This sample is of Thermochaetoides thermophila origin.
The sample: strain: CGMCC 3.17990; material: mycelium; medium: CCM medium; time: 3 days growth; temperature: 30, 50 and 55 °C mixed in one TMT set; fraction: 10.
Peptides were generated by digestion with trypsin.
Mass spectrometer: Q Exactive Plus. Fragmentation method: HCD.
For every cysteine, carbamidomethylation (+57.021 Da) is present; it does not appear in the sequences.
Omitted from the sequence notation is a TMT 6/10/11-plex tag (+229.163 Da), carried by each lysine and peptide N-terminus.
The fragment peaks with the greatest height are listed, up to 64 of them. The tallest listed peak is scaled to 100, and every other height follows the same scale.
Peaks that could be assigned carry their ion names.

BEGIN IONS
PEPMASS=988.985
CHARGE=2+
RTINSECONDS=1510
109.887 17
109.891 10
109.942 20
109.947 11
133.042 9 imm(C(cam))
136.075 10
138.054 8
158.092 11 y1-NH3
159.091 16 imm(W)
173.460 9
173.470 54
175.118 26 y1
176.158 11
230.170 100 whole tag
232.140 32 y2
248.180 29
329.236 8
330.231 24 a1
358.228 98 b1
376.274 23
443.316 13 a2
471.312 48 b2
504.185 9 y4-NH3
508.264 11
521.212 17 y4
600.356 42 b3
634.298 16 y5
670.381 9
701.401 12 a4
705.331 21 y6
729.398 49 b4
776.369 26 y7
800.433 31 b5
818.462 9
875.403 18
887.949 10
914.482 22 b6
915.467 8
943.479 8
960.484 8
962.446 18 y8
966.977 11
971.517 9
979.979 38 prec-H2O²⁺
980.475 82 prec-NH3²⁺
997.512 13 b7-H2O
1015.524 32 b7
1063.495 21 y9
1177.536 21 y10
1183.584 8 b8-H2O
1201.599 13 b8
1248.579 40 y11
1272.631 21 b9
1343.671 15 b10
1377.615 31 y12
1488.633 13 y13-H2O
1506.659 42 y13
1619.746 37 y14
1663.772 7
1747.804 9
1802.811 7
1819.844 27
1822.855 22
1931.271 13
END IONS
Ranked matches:
1) QIEEANTWAALCEGR | 99%
Chemical formula: C81[13C]4H134N23[15N]O28S; Calculated monoisotopic mass: 1975.9625 Da; Backbone bonds with an ion: 13 of 14; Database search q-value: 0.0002; Taxon: Chaetomium thermophilum; Measured neutral mass: 1975.955 Da; Residues the ladder does not order: C12-E13